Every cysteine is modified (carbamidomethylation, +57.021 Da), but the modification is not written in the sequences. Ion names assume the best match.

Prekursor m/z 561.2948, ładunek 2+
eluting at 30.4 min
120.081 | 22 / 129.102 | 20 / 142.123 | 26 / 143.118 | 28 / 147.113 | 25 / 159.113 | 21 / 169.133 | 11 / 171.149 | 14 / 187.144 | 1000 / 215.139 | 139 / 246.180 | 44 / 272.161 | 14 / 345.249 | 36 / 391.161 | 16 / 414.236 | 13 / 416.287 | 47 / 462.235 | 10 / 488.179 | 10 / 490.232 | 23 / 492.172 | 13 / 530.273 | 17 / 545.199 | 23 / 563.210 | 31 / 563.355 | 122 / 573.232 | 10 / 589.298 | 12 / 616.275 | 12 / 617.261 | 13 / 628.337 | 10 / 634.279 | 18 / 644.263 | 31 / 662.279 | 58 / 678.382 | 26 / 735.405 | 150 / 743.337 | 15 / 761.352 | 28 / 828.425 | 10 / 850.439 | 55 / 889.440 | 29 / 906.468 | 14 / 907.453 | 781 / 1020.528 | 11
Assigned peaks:
F immonium	120.08
y_1-H2O	129.10
y_1	147.11
a_2	187.14
b_2	215.14
y_2	246.18
b_3	272.16
y_3	345.25
int. GN(+0.98)FA	391.16
y_4	416.29
y_5	563.36
y_6	678.38
y_7	735.41
y_8	850.44
y_9-H2O	889.44
y_9	907.45
y_10	1020.53
Call: TIGDGN(+0.98)FAVVK, probability 0.99
PTMs: deamidation on N6; Calculated mass: 1120.5764 Da; Mass error: -1.2 ppm; Cleavages seen: 10 of 10; Order taken from the database: none

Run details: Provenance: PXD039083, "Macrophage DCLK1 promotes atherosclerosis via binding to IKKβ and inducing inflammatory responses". The sample originates from Homo sapiens. The sample: strain: HEK293T; material: cell lysate immunoprecipitate; genotype: Flag-DCLK1 overexpression; extract: co-immunoprecipitation. Enzyme: trypsin. Instrument: Q Exactive Plus (fragmentation by HCD).